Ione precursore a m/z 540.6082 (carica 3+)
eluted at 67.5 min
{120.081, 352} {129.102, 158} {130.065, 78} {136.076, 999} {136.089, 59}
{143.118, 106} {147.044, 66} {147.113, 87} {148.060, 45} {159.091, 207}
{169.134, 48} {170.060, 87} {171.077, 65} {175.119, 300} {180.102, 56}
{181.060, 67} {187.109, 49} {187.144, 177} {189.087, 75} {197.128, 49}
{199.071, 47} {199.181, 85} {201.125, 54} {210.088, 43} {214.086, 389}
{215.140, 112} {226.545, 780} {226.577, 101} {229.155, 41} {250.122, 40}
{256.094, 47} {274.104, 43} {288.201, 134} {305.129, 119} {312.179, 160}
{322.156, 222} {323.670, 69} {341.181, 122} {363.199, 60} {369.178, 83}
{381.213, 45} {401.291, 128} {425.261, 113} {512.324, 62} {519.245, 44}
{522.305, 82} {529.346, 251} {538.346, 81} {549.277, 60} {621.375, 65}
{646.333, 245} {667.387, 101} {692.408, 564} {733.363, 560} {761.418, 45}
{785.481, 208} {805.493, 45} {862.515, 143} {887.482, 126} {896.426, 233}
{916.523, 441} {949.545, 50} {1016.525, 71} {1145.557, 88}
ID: LTIM(ox)EEGYELIHR
Confidence: very high
Mods: oxidation on M4
Theoretical neutral mass: 1618.8025 Da
Precursor error: +0.2 ppm
Backbone bonds with an ion: 9 of 12
Species: Fervidobacterium changbaicum
Precursor neutral mass: 1618.803 Da
Termini: one end was not made by the enzyme
Stretches of unproven order: L1-T2, I3-M4, G7-Y8
Peak labels: 136.076: immonium Y | 175.119: y1+ | 187.144: a2+ | 312.179: y2+ | 887.482: y7+ | 425.261: y3+ | 215.140: b2+ | 667.387: y5+ | 1145.557: y9+ | 538.346: y4+ | 1016.525: y8+ | 197.128: b2-H2O+

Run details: The sample analysed here came from Fervidobacterium changbaicum. Sample conditions: strain: CBS-1; genome: CP026721. Cleavage enzyme: trypsin. The data come from Orbitrap Exploris 480.